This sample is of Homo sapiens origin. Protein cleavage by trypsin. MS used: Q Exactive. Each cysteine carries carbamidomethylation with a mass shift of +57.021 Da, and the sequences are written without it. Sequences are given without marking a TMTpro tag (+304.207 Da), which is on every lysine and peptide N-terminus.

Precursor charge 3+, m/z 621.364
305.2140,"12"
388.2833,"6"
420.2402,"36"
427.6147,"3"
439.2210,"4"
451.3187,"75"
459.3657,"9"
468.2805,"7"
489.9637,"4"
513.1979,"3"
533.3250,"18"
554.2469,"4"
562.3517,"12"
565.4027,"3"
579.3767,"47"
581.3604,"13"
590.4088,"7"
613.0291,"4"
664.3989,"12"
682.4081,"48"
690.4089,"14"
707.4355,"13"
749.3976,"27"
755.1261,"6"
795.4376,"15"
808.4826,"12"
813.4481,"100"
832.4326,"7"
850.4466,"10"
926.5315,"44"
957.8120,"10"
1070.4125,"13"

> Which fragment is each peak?
451.3187: y1 +K; 579.3767: y2 +Q; 707.4355: y3 +Q; 808.4826: y4 +T; 468.2805: b1 +Y; 581.3604: b2 +L; 682.4081: b3 +T; 813.4481: b4 +M; 926.5315: b5 +L; 562.3517: y2-17; 690.4089: y3-17; 664.3989: b3-18; 795.4376: b4-18; 305.2140: whole tag

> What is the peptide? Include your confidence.
YLTMLQTQQK
Confidence: confident

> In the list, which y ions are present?
y1, y2, y3 and y4.

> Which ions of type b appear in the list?
b1, b2, b3, b4 and b5.

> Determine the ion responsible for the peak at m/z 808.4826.
Ion y4 is the peak at m/z 808.4826: the last 4 residues (TQQK), charge 1+.